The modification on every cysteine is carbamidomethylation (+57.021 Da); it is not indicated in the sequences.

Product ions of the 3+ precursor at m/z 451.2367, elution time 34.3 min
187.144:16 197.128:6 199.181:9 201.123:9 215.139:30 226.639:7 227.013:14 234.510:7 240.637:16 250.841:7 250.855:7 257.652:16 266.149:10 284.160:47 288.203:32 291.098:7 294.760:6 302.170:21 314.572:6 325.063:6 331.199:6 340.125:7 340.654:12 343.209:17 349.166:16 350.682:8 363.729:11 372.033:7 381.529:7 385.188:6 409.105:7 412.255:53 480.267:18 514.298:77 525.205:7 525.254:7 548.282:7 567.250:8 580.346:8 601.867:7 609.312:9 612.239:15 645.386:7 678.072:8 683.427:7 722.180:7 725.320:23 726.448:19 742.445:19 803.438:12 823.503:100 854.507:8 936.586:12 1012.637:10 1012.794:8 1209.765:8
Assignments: 288.203: y2 +IR, 514.298: y4 +PE, 257.652: y4²⁺, 854.507: y7 +NLL, 612.239: b6, 725.320: b7 +L, 340.125: int SDH
Top candidate: SASDHNLLPEIR
Reliability: fairly high, 90%
Mods: none | Mass error: -0.7 ppm | Cleavages seen: 5 of 11 | Source protein: calcium/calmodulin-dependent protein kinase (CTHT_0057770, G0SCM6) | Protein positions: 282-293 | Organism: Chaetomium thermophilum | Neutral mass: 1350.688 Da | Residues the ladder does not order: S1-H5, P9-E10, I11-R12

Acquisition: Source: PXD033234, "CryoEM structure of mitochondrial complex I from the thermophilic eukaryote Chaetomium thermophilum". The sample originates from Thermochaetoides thermophila. The sample: material: purified mitochondrial complex I. Proteolytic enzyme: trypsin. How were the spectra acquired? On Orbitrap Fusion Lumos, using HCD.